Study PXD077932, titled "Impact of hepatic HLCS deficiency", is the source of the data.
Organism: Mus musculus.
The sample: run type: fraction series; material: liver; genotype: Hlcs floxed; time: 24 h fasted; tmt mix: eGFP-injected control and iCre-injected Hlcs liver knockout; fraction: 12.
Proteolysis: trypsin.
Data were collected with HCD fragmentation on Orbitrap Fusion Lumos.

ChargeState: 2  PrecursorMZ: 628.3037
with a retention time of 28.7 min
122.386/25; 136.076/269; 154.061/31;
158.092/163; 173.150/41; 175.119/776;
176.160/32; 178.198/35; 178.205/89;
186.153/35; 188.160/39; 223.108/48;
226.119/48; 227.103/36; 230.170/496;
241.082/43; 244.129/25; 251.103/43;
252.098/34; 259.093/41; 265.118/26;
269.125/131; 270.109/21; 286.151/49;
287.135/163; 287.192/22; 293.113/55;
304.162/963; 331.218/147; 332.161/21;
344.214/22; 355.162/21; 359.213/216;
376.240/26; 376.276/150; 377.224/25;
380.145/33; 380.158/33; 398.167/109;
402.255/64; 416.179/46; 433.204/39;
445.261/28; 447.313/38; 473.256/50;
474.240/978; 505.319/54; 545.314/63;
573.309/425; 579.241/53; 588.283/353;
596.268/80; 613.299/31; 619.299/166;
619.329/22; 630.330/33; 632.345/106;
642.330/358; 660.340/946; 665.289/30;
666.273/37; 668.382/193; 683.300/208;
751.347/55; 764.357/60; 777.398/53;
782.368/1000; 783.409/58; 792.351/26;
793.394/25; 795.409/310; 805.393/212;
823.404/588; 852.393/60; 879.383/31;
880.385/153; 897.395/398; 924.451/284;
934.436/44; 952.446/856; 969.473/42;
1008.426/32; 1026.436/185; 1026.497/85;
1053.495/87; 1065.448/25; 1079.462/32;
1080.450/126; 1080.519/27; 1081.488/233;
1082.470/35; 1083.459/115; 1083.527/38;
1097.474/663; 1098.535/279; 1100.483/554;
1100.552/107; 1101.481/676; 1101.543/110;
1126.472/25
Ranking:
1. (tmt)-EDVSYEER (99%)
PTMs: a TMT 6/10/11-plex tag on the N-terminus
Calculated mass: 1254.5931 Da
Precursor mass error: -0.2 ppm
Bonds covered: 7 of 7
Source protein: Heme-binding protein 1 (Hebp1, Q9R257)
Protein's organism: Mus musculus
Observed mass: 1254.593 Da
Order not fixed by the main ion series: none
Explained peaks:
immonium Y 136.076
y1-17 158.092
y1 175.119
internal-SY-28 223.108
whole tag 230.170
internal-EE-18 241.082
internal-SY 251.103
internal-EE 259.093
internal-YE-28 265.118
y2-18 286.151
y2-17 287.135
internal-YE 293.113
y2 304.162
a1 331.218
b1 359.213
internal-SYE 380.145
y3-17 416.179
y3 433.204
b2 474.240
a3 545.314
b3 573.309
y4-17 579.241
y4 596.268
parent-18(2+) 619.299
a4 632.345
b4-18 642.330
b4 660.340
y5-18 665.289
y5-17 666.273
y5 683.300
y6-18 764.357
y6 782.368
a5 795.409
b5-18 805.393
b5 823.404
y7-18 879.383
y7 897.395
a6 924.451
b6-18 934.436
b6 952.446
a7 1053.495
b7 1081.488